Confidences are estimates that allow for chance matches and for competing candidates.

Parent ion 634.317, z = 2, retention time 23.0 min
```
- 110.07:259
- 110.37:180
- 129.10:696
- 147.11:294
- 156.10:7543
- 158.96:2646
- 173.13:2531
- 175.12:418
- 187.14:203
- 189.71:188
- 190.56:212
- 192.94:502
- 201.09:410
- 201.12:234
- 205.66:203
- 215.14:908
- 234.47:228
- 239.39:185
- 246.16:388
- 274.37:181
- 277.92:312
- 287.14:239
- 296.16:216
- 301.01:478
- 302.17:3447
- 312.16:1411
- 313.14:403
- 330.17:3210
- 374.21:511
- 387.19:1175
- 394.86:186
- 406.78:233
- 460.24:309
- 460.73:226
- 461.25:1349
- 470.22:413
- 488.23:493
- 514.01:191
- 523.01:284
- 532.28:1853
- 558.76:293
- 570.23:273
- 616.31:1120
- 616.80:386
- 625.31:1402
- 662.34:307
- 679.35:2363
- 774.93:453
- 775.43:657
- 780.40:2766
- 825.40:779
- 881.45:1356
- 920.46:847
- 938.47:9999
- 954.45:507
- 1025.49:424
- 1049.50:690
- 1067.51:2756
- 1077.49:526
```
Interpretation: K[+72.0211]EGTTFASQAR
ID confidence: fairly confident
Other candidates: n/a
Modifications: lactylation on K1
Molecular formula: C53H86N16O20
Calculated mass: 1266.6204 Da
Cleavages seen: 10 of 10
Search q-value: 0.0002
From protein: Apolipophorins (LOC113210405, A0A9C6UD72)
Peak identities: 938.47: y9+, 302.17: a2+, 330.17: b2+, 780.40: y7+, 1067.51: y10+, 173.13: a1+, 679.35: y6+, 532.28: y5+, 312.16: b2-H2O+, 625.31: prec-H2O++, 881.45: y8+, 461.25: y4+, 387.19: b3+, 920.46: y9-H2O+, 1049.50: y10-H2O+, 374.21: y3+, 488.23: b4+, 175.12: y1+, 470.22: b4-H2O+, 313.14: b2-NH3+, 246.16: y2+, 460.24: a4+, 287.14: int(ASQ), 460.73: y9-H2O++

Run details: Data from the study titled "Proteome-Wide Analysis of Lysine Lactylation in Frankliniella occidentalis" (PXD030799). Origin (species): Frankliniella sp. BIOUG14947-G11. Sample conditions: material: whole insect; extract: anti-lactyllysine immunoaffinity enrichment. Protein cleavage by trypsin. The instrument in this experiment was Q Exactive HF; ions were fragmented by HCD.